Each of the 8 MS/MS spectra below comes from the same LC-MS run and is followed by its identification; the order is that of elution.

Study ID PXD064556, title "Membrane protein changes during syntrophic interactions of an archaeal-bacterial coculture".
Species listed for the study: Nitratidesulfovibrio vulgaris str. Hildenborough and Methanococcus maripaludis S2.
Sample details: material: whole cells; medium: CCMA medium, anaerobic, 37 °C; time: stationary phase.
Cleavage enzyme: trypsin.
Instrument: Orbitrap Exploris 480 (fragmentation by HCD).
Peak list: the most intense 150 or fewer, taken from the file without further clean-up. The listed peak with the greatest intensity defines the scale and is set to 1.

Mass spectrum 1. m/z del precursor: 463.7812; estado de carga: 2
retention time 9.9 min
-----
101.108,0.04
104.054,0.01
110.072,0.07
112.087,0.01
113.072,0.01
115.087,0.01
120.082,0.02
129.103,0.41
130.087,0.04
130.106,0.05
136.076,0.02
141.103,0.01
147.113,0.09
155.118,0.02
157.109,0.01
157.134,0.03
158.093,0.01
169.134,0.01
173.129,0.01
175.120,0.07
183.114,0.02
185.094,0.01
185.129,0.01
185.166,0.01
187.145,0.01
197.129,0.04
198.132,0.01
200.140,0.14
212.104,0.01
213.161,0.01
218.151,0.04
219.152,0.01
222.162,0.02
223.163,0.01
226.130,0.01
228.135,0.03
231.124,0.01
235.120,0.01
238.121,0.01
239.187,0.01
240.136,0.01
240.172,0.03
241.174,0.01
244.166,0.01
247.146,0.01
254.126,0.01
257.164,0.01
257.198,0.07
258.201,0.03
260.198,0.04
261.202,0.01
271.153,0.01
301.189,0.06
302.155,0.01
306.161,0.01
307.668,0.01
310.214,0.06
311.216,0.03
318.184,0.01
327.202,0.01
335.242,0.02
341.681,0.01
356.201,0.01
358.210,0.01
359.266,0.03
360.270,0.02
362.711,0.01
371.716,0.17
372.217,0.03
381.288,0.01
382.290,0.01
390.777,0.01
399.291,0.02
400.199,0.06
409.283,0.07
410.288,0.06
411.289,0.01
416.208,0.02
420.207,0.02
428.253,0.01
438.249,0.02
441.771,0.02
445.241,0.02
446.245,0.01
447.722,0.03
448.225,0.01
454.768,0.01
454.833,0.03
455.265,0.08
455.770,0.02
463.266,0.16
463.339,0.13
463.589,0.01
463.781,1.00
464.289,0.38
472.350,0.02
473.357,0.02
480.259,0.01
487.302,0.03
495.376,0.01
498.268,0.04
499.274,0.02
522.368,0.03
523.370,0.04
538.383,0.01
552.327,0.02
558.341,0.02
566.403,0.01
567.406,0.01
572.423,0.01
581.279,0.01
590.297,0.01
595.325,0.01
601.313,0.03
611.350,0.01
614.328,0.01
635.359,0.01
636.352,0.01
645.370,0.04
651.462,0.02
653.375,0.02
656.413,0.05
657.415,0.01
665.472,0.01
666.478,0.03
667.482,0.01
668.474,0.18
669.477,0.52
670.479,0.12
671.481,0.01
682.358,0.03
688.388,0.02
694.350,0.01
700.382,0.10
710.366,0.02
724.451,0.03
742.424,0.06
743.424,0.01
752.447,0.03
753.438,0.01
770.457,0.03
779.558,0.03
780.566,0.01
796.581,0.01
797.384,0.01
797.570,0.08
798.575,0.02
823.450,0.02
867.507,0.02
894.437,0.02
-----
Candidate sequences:
#1 RNPALTVR	0.90
Annotated peaks:
175.120  y1 +R
656.413  y6
770.457  y7 +N
271.153  b2 +RN
552.327  b5 +PAL
653.375  b6 +T
752.447  b7 +V
157.109  y1-H2O
158.093  y1-NH3
257.164  y2-NH3
358.210  y3-NH3
254.126  b2-NH3
636.352  b6-NH3
318.184  b6-H2O^2+
724.451  a7
455.265  prec-NH3^2+
463.781  prec^2+
112.087  imm(R-NH3)
455.770  prec-NH3^2+ iso1
657.415  y6 iso1
Another precursor seems to contribute: KKPVIVLK/2 at m/z 462.84, with y1 147.113, b2 257.198, y2 260.198, y3 359.266, y4 472.350, b5 566.403, b6 665.472, y6 668.474

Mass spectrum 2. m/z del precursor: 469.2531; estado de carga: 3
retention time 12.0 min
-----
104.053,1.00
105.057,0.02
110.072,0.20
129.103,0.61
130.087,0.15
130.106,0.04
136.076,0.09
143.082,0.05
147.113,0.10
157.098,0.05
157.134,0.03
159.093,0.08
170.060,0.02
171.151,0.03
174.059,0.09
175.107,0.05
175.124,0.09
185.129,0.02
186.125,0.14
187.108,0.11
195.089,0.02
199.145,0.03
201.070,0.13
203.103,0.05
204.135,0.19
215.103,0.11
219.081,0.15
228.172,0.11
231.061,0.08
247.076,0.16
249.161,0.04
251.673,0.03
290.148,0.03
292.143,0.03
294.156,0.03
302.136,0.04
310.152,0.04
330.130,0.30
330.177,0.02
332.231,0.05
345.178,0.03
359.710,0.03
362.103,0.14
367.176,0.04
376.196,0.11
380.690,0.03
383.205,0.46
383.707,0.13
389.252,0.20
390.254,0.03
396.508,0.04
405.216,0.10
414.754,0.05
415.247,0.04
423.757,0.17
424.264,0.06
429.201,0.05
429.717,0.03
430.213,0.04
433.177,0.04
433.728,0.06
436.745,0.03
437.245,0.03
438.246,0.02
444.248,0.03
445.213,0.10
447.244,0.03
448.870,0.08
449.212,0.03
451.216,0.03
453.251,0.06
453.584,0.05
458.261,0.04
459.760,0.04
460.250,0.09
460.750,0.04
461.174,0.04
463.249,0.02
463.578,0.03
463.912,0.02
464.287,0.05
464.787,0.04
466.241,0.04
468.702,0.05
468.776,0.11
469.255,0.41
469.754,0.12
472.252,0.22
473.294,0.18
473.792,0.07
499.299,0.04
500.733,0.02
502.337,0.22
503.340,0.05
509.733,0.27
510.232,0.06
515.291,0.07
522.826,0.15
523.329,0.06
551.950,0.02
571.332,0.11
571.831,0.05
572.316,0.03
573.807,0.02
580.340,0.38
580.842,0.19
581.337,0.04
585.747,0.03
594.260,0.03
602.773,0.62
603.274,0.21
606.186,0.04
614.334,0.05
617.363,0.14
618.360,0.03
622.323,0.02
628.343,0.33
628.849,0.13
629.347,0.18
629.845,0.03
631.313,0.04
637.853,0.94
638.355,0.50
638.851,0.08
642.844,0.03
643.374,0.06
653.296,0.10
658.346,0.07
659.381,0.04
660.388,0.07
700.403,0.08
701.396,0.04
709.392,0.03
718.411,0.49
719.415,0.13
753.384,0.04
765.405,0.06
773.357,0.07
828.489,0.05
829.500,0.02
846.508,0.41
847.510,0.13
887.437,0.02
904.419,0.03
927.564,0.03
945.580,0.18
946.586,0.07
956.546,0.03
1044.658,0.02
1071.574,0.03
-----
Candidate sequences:
#1 MDDVVKTDIGKGK	0.99
Annotated peaks:
147.113  y1 +K
204.135  y2 +G
332.231  y3 +K
389.252  y4 +G
502.337  y5 +I
251.673  y5^2+
617.363  y6 +D
718.411  y7 +T
359.710  y7^2+
846.508  y8 +K
423.757  y8^2+
945.580  y9 +V
473.294  y9^2+
522.826  y10^2+ +V
580.340  y11^2+ +D
637.853  y12^2+ +D
247.076  b2 +MD
362.103  b3 +D
461.174  b4 +V
904.419  b8
129.103  y1-H2O
130.087  y1-NH3
186.125  y2-H2O
187.108  y2-NH3
700.403  y7-H2O
828.489  y8-H2O
414.754  y8-H2O^2+
415.247  y8-NH3^2+
927.564  y9-H2O
464.287  y9-H2O^2+
571.332  y11-H2O^2+
500.733  b9-NH3^2+
219.081  a2
433.177  a4
463.249  prec-H2O^3+
463.578  prec-NH3^3+
171.151  int VV-CO
199.145  int VV
215.103  int DV
228.172  int VK
231.061  int DD
330.130  int DDV
345.178  int KTD
429.201  int DDVV
444.248  int VKTD
458.261  int KTDI
104.053  imm(M)
105.057  imm(M) iso1
130.106  y1-H2O iso1
390.254  y4 iso1
463.912  prec-NH3^3+ iso1
464.787  y9-H2O^2+ iso1
473.792  y9^2+ iso1
503.340  y5 iso1
523.329  y10^2+ iso1
571.831  y11-H2O^2+ iso1
580.842  y11^2+ iso1
638.355  y12^2+ iso1
638.851  y12^2+ iso2
719.415  y7 iso1
847.510  y8 iso1
946.586  y9 iso1

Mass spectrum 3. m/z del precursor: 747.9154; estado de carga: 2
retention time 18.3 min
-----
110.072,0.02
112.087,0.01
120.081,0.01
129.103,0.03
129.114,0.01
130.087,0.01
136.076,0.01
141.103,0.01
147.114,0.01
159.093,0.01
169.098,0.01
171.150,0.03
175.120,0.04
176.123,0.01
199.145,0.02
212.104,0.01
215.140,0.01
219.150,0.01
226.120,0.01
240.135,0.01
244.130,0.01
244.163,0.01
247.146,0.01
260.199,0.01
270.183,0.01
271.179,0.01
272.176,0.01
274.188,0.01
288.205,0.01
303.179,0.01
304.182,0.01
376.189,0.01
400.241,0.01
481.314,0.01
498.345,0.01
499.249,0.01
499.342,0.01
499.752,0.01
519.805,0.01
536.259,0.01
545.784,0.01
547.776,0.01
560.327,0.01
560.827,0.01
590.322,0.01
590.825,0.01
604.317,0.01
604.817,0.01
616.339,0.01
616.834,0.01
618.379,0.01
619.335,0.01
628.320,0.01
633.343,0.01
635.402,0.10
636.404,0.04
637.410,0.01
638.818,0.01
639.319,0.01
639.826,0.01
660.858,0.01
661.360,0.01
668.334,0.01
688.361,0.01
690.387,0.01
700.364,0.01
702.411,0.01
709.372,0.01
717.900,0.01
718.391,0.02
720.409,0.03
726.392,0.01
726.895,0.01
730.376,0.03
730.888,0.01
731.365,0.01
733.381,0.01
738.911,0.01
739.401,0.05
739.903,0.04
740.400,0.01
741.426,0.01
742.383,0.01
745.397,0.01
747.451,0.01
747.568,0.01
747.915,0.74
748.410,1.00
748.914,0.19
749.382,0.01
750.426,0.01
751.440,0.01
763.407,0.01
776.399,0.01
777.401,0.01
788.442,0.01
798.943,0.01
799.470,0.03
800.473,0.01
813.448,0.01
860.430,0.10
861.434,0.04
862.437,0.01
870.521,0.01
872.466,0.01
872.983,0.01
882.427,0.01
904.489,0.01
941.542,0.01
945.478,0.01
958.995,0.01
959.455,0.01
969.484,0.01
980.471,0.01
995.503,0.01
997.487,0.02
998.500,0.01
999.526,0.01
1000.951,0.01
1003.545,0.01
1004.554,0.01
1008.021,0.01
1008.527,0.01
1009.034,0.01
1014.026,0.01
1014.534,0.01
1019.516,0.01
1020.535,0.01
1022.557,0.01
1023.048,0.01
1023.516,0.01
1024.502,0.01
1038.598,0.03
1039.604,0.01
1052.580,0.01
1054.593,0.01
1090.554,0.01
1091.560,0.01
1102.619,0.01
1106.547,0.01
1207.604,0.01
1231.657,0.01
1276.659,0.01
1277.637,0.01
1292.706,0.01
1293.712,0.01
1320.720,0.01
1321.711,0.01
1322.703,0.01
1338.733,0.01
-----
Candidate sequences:
#1 VFEVNRDHPILR	0.99
Annotated peaks:
175.120  y1 +R
288.205  y2 +L
498.345  y4 +PI
635.402  y5 +H
750.426  y6 +D
560.327  y9^2+ +VNR
247.146  b2 +VF
376.189  b3 +E
745.397  b6 +VNR
860.430  b7 +D
997.487  b8 +H
499.249  b8^2+
547.776  b9^2+ +P
604.317  b10^2+ +I
1320.720  b11 +L
660.858  b11^2+
271.179  y2-NH3
481.314  y4-NH3
618.379  y5-NH3
1003.545  y8-NH3
1102.619  y9-NH3
1231.657  y10-NH3
616.339  y10-NH3^2+
980.471  b8-NH3
219.150  a2
738.911  prec-H2O^2+
739.401  prec-NH3^2+
747.915  prec^2+
110.072  imm(H)
112.087  imm(R-NH3)
120.081  imm(F)
129.114  imm(R)
176.123  y1 iso1
499.752  b8^2+ iso1
560.827  y9^2+ iso1
604.817  b10^2+ iso1
636.404  y5 iso1
637.410  y5 iso2
661.360  b11^2+ iso1
739.903  prec-NH3^2+ iso1
740.400  prec-NH3^2+ iso2
861.434  b7 iso1
862.437  b7 iso2
1004.554  y8-NH3 iso1
Another precursor seems to contribute: SMWADKGENSLTR/2 at m/z 747.86, with y7 776.399, y8 904.489, y9 1019.516, y10 1090.554

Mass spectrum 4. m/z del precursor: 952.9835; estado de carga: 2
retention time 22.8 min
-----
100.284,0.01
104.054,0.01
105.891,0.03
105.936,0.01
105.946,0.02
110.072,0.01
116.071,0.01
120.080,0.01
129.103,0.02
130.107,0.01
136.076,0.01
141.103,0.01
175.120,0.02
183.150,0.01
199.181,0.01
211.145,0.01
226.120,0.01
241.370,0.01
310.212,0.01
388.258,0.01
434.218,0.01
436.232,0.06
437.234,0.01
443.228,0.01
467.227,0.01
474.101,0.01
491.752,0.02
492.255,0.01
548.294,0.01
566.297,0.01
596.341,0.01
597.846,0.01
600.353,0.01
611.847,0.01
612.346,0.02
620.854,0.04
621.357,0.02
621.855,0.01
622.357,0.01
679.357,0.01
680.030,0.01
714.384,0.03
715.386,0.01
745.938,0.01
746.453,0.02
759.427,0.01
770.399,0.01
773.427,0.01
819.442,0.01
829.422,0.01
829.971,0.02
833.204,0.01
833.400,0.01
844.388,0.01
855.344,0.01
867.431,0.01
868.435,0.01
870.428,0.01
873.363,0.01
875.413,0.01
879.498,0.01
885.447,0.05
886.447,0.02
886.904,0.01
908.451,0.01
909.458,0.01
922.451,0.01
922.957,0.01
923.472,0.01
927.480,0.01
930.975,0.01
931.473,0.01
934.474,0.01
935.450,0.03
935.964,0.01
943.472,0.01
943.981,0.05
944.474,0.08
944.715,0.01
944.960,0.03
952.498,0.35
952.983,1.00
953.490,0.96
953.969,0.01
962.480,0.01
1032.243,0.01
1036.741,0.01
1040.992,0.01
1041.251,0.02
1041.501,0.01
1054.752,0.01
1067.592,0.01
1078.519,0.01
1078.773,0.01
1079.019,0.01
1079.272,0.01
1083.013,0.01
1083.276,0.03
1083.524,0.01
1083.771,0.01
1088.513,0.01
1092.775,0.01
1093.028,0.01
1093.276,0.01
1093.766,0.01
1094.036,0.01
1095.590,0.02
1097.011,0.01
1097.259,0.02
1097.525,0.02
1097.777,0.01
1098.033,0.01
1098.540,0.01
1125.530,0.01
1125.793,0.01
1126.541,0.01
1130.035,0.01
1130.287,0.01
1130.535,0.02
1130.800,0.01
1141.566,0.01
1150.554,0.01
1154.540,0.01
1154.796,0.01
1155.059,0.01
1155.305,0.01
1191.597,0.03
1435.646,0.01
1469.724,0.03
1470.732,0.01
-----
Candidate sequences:
#1 LISREDYTTFKDGGFR	0.90
Annotated peaks:
175.120  y1 +R
436.232  y4 +GGF
679.357  y6 +KD
927.480  y8 +TF
1191.597  y10 +YT
1435.646  y12 +ED
714.384  b6
1469.724  b12
199.181  a2
943.981  prec-H2O^2+
944.474  prec-NH3^2+
952.983  prec^2+
120.080  imm(F)
136.076  imm(Y)
437.234  y4 iso1
715.386  b6 iso1
953.490  prec^2+ iso1
1470.732  b12 iso1

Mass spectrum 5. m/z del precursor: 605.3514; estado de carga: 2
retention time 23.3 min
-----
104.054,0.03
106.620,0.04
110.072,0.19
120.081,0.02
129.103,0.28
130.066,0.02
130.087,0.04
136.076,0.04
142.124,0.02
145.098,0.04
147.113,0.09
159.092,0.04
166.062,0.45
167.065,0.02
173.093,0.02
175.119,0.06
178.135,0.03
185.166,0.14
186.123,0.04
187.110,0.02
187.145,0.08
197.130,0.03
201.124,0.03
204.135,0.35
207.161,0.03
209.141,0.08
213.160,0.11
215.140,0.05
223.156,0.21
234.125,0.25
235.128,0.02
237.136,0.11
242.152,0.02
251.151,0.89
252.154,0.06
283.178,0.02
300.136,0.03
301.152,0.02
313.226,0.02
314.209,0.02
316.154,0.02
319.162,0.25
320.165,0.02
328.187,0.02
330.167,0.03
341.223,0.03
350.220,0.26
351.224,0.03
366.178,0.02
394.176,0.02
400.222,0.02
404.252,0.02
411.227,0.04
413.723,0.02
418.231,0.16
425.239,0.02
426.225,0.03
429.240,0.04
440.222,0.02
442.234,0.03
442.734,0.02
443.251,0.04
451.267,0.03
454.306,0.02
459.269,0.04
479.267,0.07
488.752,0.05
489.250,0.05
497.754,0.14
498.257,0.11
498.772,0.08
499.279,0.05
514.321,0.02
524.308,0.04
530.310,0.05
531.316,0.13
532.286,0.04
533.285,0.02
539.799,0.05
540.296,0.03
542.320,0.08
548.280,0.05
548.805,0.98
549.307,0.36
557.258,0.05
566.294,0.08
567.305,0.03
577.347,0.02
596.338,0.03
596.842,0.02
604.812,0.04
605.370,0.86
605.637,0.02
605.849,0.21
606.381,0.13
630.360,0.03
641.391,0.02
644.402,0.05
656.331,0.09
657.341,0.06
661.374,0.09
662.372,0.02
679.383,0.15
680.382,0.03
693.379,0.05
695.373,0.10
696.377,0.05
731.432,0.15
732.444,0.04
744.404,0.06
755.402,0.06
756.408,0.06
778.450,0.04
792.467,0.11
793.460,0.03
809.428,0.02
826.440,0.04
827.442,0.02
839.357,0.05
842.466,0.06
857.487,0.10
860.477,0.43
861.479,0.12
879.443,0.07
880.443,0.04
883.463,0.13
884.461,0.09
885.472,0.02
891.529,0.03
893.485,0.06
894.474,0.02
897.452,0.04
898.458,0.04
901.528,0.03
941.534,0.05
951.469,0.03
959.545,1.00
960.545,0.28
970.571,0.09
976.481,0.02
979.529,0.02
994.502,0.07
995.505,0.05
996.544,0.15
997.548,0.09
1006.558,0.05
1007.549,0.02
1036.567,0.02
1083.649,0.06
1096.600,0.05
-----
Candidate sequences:
#1 IHVESILVDGK	0.99
Annotated peaks:
147.113  y1 +K
204.135  y2 +G
319.162  y3 +D
418.231  y4 +V
531.316  y5 +L
644.402  y6 +I
731.432  y7 +S
860.477  y8 +E
959.545  y9 +V
1096.600  y10 +H
548.805  y10^2+
251.151  b2 +IH
350.220  b3 +V
479.267  b4 +E
566.294  b5 +S
679.383  b6 +I
792.467  b7 +L
891.529  b8 +V
1006.558  b9 +D
129.103  y1-H2O
130.087  y1-NH3
186.123  y2-H2O
187.110  y2-NH3
301.152  y3-H2O
400.222  y4-H2O
842.466  y8-H2O
941.534  y9-H2O
539.799  y10-H2O^2+
548.280  b5-H2O
661.374  b6-H2O
223.156  a2
451.267  a4
596.338  prec-H2O^2+
185.166  int LV-CO
201.124  int SI
209.141  int HV-CO
213.160  int LV
237.136  int HV
314.209  int SIL
316.154  int VES
328.187  int LVD
330.167  int ESI
366.178  int HVE
429.240  int VESI
443.251  int ESIL
110.072  imm(H)
252.154  b2 iso1
320.165  y3 iso1
351.224  b3 iso1
540.296  y10-H2O^2+ iso1
549.307  y10^2+ iso1
596.842  prec-H2O^2+ iso1
662.372  b6-H2O iso1
680.382  b6 iso1
861.479  y8 iso1
960.545  y9 iso1

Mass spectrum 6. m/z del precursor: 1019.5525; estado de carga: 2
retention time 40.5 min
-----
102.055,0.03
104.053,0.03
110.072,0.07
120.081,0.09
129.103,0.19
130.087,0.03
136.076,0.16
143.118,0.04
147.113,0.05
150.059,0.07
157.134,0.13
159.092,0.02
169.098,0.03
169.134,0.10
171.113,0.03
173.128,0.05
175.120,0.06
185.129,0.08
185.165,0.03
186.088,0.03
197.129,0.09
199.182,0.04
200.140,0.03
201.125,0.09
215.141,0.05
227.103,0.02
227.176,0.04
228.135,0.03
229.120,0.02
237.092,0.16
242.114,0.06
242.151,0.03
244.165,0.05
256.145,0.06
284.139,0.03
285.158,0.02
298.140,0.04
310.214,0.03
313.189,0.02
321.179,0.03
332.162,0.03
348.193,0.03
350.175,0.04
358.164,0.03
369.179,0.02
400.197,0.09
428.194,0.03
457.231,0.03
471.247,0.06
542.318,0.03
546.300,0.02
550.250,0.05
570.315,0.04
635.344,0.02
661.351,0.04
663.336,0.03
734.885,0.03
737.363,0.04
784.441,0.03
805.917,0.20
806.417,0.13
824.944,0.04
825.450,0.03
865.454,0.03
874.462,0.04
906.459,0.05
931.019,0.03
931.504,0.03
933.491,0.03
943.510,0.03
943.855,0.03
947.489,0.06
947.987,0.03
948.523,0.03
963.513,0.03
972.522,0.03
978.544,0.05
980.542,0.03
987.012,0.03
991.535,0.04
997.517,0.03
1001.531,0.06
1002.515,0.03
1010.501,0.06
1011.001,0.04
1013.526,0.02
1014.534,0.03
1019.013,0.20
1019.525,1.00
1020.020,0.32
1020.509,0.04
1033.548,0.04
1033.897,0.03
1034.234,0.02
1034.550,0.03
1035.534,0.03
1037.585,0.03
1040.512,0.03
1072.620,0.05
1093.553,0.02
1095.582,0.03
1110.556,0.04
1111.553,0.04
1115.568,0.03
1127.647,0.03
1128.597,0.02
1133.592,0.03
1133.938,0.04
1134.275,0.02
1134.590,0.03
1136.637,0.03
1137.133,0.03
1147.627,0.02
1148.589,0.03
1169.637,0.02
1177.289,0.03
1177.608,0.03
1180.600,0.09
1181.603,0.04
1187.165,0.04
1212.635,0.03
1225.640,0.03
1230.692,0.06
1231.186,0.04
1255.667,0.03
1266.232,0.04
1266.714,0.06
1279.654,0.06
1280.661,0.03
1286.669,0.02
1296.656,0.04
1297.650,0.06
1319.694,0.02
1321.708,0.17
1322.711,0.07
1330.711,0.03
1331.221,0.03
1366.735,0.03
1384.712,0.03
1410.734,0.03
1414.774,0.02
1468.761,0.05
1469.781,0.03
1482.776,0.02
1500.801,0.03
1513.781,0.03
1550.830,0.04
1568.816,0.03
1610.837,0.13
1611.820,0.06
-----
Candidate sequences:
#1 ILEDVFPEFKDLTAVSSK	0.90
Annotated peaks:
147.113  y1 +K
321.179  y3 +SS
948.523  y9
1321.708  y12 +PEF
661.351  y12^2+
1468.761  y13 +F
734.885  y13^2+
906.459  y16^2+ +EDV
227.176  b2 +IL
471.247  b4 +ED
570.315  b5 +V
129.103  y1-H2O
130.087  y1-NH3
931.504  y9-NH3
1550.830  y14-NH3
199.182  a2
542.318  a5
102.055  imm(E)
120.081  imm(F)
1322.711  y12 iso1

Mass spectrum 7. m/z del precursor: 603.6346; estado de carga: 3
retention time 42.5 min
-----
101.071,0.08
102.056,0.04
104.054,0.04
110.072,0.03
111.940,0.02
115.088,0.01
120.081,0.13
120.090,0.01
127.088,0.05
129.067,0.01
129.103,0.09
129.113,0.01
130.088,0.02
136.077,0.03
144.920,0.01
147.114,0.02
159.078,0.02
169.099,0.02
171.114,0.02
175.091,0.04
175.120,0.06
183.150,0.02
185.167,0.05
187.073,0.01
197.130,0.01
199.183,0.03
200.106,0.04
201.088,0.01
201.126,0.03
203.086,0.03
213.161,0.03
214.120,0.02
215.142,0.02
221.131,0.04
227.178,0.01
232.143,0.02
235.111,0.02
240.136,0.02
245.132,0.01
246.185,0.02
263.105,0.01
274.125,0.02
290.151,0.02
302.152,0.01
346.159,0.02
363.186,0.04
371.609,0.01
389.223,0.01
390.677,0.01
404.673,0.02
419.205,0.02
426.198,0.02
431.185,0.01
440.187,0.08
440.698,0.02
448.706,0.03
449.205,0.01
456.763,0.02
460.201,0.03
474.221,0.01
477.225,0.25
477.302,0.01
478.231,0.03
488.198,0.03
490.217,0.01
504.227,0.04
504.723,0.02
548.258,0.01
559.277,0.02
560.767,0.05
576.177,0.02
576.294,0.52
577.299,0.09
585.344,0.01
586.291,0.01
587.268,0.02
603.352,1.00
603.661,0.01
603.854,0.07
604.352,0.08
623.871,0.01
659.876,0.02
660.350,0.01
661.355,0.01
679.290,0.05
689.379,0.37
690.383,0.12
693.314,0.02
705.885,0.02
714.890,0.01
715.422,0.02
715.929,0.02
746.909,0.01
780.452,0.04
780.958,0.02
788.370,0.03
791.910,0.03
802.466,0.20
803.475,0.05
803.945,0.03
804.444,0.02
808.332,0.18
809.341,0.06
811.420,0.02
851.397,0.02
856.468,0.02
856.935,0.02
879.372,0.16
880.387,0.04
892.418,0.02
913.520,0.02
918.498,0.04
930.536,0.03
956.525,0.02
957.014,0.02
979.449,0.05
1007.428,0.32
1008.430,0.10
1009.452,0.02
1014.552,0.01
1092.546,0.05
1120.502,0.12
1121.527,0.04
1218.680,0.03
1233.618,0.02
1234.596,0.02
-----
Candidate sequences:
#1 DFREMEAQLLVNMGR	0.99
Annotated peaks:
175.120  y1 +R
232.143  y2 +G
363.186  y3 +M
477.225  y4 +N
576.294  y5 +V
689.379  y6 +L
802.466  y7 +L
263.105  b2 +DF
419.205  b3 +R
679.290  b5 +EM
808.332  b6 +E
404.673  b6^2+
879.372  b7 +A
440.187  b7^2+
1007.428  b8 +Q
1120.502  b9 +L
560.767  b9^2+
346.159  y3-NH3
460.201  y4-NH3
431.185  b7-H2O^2+
235.111  a2
185.167  int LV-CO
199.183  int LL-CO
200.106  int AQ
201.088  int EA
213.161  int LV
214.120  int VN
227.178  int LL
101.071  imm(Q)
102.056  imm(E)
104.054  imm(M)
120.081  imm(F)
129.113  imm(R)
478.231  y4 iso1
577.299  y5 iso1
690.383  y6 iso1
803.475  y7 iso1
809.341  b6 iso1
1008.430  b8 iso1

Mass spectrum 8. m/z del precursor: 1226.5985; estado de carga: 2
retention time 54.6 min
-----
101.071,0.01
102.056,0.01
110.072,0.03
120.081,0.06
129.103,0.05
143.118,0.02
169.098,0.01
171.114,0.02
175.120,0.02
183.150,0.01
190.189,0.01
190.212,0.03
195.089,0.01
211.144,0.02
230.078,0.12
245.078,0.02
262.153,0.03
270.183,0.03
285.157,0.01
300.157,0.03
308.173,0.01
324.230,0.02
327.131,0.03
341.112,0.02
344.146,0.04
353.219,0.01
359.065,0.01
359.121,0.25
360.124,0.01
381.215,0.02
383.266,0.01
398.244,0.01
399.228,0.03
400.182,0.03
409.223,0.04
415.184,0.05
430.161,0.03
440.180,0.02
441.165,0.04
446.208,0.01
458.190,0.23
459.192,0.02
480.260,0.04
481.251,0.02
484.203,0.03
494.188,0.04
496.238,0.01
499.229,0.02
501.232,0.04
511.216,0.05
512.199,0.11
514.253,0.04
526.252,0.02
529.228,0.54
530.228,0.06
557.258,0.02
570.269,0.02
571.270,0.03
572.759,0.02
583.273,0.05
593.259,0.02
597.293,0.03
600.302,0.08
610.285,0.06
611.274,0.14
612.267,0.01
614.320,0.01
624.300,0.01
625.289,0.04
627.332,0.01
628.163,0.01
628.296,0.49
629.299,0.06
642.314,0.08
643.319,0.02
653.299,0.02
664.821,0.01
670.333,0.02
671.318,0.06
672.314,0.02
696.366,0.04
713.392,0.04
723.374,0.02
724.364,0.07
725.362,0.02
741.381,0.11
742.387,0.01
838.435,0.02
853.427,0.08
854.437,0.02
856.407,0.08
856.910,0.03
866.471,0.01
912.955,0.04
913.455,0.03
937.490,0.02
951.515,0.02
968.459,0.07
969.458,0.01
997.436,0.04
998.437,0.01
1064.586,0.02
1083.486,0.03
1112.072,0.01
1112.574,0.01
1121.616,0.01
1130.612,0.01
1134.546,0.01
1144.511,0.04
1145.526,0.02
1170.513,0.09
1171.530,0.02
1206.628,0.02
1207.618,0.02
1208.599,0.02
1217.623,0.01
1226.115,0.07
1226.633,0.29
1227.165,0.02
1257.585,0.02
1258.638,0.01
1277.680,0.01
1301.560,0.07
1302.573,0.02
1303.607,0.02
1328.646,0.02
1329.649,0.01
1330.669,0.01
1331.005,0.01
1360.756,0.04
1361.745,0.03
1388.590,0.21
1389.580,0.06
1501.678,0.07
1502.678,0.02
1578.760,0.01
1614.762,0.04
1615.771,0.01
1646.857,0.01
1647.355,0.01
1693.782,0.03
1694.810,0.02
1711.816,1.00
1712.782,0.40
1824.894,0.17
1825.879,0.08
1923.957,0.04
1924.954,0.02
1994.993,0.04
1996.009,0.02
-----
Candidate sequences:
#1 NDEVAVIPLLSMSDDELMAFSR	0.99
Annotated peaks:
175.120  y1 +R
262.153  y2 +S
409.223  y3 +F
480.260  y4 +A
853.427  y7 +ELM
968.459  y8 +D
1083.486  y9 +D
1170.513  y10 +S
1301.560  y11 +M
1388.590  y12 +S
1501.678  y13 +L
1614.762  y14 +L
1711.816  y15 +P
856.407  y15^2+
1824.894  y16 +I
912.955  y16^2+
1923.957  y17 +V
1994.993  y18 +A
1112.072  y20^2+ +EV
230.078  b2 +ND
359.121  b3 +E
458.190  b4 +V
529.228  b5 +A
628.296  b6 +V
741.381  b7 +I
838.435  b8 +P
951.515  b9 +L
1693.782  y15-H2O
341.112  b3-H2O
440.180  b4-H2O
441.165  b4-NH3
511.216  b5-H2O
512.199  b5-NH3
610.285  b6-H2O
611.274  b6-NH3
723.374  b7-H2O
724.364  b7-NH3
501.232  a5
600.302  a6
143.118  int VA-CO
171.114  int VA
183.150  int IP-CO
211.144  int IP
245.078  int DE
270.183  int VAV
300.157  int EVA
324.230  int IPL
344.146  int DEV
383.266  int VAVI
399.228  int EVAV
415.184  int DEVA
102.056  imm(E)
120.081  imm(F)
360.124  b3 iso1
459.192  b4 iso1
530.228  b5 iso1
629.299  b6 iso1
725.362  b7-NH3 iso1
742.387  b7 iso1
854.437  y7 iso1
856.910  y15^2+ iso1
913.455  y16^2+ iso1
969.458  y8 iso1
1112.574  y20^2+ iso1
1302.573  y11 iso1
1502.678  y13 iso1
1615.771  y14 iso1
1924.954  y17 iso1
1996.009  y18 iso1